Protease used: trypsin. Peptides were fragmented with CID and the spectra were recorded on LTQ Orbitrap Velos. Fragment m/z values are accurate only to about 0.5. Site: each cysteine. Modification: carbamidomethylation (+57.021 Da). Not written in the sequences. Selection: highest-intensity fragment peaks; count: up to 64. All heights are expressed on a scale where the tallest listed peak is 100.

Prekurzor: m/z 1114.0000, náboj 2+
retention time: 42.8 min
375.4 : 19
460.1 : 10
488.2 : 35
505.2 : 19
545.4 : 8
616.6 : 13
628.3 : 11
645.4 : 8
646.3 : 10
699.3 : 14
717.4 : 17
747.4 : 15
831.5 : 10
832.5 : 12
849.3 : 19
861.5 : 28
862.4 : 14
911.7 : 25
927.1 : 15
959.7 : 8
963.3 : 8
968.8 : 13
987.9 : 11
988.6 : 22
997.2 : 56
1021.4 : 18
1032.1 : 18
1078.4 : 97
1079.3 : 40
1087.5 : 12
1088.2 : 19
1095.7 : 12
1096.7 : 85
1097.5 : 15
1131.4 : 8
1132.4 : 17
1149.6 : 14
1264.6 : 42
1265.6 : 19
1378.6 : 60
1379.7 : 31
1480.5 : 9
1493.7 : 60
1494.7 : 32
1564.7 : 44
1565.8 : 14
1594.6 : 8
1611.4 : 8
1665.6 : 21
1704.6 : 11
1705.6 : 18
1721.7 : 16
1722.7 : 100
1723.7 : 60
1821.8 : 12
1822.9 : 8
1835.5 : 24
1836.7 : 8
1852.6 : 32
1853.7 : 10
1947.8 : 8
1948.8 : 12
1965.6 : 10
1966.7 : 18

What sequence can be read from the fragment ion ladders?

With m/z 1114.0000 and charge 2+, the precursor has a neutral mass of 2225.985 Da.

y series, reading in from the C-terminus, initial value water plus a proton (19.018):
y ion 375.4: +356.4 = a gap of unknown composition
y ion 488.2: +112.8 = L/I
y ion 616.6: +128.4 = K/Q
y ion 747.4: +130.8 = M
y ion 861.5: +114.1 = N
y ion 1021.4: +159.9 = C(+57.02)
y ion 1078.4: +57.0 = G
y ion 1264.6: +186.2 = W
y ion 1378.6: +114.0 = N
y ion 1493.7: +115.1 = D
y ion 1564.7: +71.0 = A
y ion 1665.6: +100.9 = T
y ion 1722.7: +57.1 = G
y ion 1821.8: +99.1 = V
Last y ion to whole peptide (MH+): 405.2 = a gap of unknown composition

Series: b; read from: N-terminus; start: a proton (1.007):
b ion 505.2: +504.2 = a gap of unknown composition
b ion 849.3: +344.1 = a gap of unknown composition
b ion 963.3: +114.0 = N
b ion 1149.6: +186.3 = W
b ion 1480.5: +330.9 = a gap of unknown composition
b ion 1611.4: +130.9 = M
b ion 1852.6: +241.2 = maybe K/Q + L/I; order not shown
From the last b ion to the whole peptide (MH+, less water): 356.4 = a gap of unknown composition

Result: <405.2>VGTADNWGCNM(K/Q)L<356.4>, incomplete where a mass is shown. Each L may be isoleucine.

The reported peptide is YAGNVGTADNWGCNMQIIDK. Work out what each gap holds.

YAGN weighs 405.165, for the gap of 405.2.
IDK weighs 356.206, for the gap of 356.4.
The peptide's calculated mass is 2225.983 Da.

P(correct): 0.99
Fragment matches: 375.4 is y3+, 488.2 is y4+, 616.6 is y5+, 747.4 is y6+, 861.5 is y7+, 1021.4 is y8+, 1078.4 is y9+, 1264.6 is y10+, 1378.6 is y11+, 1493.7 is y12+, 1564.7 is y13+, 1665.6 is y14+, 1722.7 is y15+, 1821.8 is y16+, 911.7 is y16++, 968.8 is y17++, 997.2 is y18++, 505.2 is b5+, 849.3 is b9+, 963.3 is b10+, 1149.6 is b11+, 1480.5 is b14+, 1611.4 is b15+, 1852.6 is b17+, 1704.6 is y15-H2O+, 959.7 is y17-H2O++, 545.4 is b6-NH3+, 645.4 is b7-H2O+, 646.3 is b7-NH3+, 717.4 is b8-NH3+, 831.5 is b9-H2O+, 832.5 is b9-NH3+, 1131.4 is b11-H2O+, 1132.4 is b11-NH3+, 1594.6 is b15-NH3+, 1721.7 is b16-H2O+, 1947.8 is b18-H2O+, 1948.8 is b18-NH3+, 862.4 is y7+ isotope, 1079.3 is y9+ isotope, 1265.6 is y10+ isotope, 1379.7 is y11+ isotope, 1494.7 is y12+ isotope, 1565.8 is y13+ isotope, 1723.7 is y15+ isotope, 1822.9 is y16+ isotope, 1853.7 is b17+ isotope